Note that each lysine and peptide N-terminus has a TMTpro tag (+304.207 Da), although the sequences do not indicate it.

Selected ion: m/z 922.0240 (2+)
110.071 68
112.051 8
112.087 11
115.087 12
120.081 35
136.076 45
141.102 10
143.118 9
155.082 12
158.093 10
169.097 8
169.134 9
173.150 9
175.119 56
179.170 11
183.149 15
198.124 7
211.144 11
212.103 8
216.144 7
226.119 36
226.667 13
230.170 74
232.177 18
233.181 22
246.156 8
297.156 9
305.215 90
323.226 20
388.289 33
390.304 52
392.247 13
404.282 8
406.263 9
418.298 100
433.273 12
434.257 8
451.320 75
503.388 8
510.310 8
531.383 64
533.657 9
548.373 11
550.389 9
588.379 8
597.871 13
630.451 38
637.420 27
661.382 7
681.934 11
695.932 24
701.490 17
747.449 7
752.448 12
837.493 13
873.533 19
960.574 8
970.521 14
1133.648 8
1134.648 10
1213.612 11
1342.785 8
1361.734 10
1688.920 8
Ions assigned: y1 +K 451.320 | y2 +V 550.389 | y3 +S 637.420 | y4 +D 752.448 | y6 +SM 970.521 | y9 +AGD 1213.612 | b1 +I 418.298 | b2 +L 531.383 | b3 +V 630.451 | b4 +A 701.490 | b6 +GD 873.533 | b7 +S 960.574 | a1 390.304 | a2 503.388 | whole tag 305.215
Ranking:
  ILVAGDSMDSVK [99%]
Elemental formula: C68[13C]14H141N15[15N]4O25S
Calculated mass: 1842.0418 Da
Share of listed intensity explained: 41%
Observed mass: 1842.033 Da
Order not shown by the fragments: G5-D6

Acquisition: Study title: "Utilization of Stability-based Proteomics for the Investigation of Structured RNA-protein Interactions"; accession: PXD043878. The origin of the sample is Homo sapiens. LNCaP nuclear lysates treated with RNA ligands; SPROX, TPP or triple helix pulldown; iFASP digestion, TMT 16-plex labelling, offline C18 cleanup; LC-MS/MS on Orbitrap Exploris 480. Sample details: strain: LNCaP; material: nuclear lysate. enzyme=trypsin. The fragmentation method was HCD, and the measurements were made on Orbitrap Exploris 480.